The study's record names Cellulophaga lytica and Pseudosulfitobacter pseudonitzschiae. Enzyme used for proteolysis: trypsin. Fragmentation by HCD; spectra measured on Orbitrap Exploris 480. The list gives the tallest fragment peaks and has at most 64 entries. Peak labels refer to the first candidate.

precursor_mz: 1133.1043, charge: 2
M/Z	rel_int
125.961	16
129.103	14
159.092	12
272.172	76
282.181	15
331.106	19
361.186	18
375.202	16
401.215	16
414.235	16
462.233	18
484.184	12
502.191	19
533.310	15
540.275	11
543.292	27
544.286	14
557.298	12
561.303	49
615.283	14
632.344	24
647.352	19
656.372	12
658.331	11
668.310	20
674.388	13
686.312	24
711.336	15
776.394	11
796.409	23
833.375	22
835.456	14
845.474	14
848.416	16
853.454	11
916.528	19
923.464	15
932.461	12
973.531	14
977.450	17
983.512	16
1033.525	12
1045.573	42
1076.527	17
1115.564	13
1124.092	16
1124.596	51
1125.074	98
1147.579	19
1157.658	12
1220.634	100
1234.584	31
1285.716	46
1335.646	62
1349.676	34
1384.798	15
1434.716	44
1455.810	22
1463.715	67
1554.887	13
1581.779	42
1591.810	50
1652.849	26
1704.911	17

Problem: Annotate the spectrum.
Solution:
272.172	y2
282.181	b3-H2O
361.186	internal-VNF
375.202	internal-NFI
401.215	y3
414.235	b4
462.233	internal-TVNF
533.310	a5
543.292	b5-H2O
561.303	b5
647.352	y5
656.372	b6-H2O
674.388	b6
776.394	y6
796.409	y13++
916.528	b8
923.464	y7
983.512	y16++
1045.573	b9
1124.092	prec-H2O++
1124.596	prec-NH3++
1220.634	y10
1349.676	y11
1463.715	y12
1591.810	y13
1704.911	y14

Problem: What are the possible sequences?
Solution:
1. VTVNFIKNEPSLFEFVEPR, 99%
Another precursor seems to contribute: EGWELAFVTSAVESEAGKGDGK (2+, m/z 1134.05): b4 502.191, b6 686.312, y9 848.416, y10 977.450, y11 1076.527, y14 1335.646, y15 1434.716, y16 1581.779